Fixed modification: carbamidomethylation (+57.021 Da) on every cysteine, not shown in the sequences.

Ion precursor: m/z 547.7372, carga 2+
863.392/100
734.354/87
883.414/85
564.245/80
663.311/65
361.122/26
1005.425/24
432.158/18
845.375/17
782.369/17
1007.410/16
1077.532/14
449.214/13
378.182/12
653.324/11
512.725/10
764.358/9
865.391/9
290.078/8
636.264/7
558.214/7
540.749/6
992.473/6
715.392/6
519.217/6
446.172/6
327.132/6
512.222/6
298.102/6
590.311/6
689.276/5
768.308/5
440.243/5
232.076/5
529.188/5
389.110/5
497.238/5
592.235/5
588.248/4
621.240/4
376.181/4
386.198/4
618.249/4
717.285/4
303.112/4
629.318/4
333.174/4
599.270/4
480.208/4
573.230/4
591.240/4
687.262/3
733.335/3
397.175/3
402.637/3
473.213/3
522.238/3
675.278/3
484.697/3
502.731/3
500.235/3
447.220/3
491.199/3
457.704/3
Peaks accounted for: 863.392 [y8], 734.354 [y7], 564.245 [y5], 663.311 [y6], 361.122 [b3], 1005.425 [y9-H2O], 432.158 [b4], 845.375 [y8-H2O], 449.214 [y4], 378.182 [y3], 446.172 [VDAC internal], 512.222 [y9++], 232.076 [b2], 717.285 [b7], 303.112 [ACA internal]
Leading candidate: ACEAVDACAK
Confidence: 0.99
Elemental formula: C42H71N13O17S2 | Calculated mass: 1093.4532 Da | Share of listed intensity explained: 57% | Backbone bonds with an ion: 7 of 9 | Protein: 2,3-bisphosphoglycerate-independent phosphoglycerate mutase (gpmI, A5FJ26) | Residues: 413-422 | Residues whose order the peaks leave open: C8-K10

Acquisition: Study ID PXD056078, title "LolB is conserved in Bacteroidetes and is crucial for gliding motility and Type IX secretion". Species of origin: Flavobacterium johnsoniae. Enzyme used for proteolysis: trypsin. Analysis was carried out on timsTOF Pro.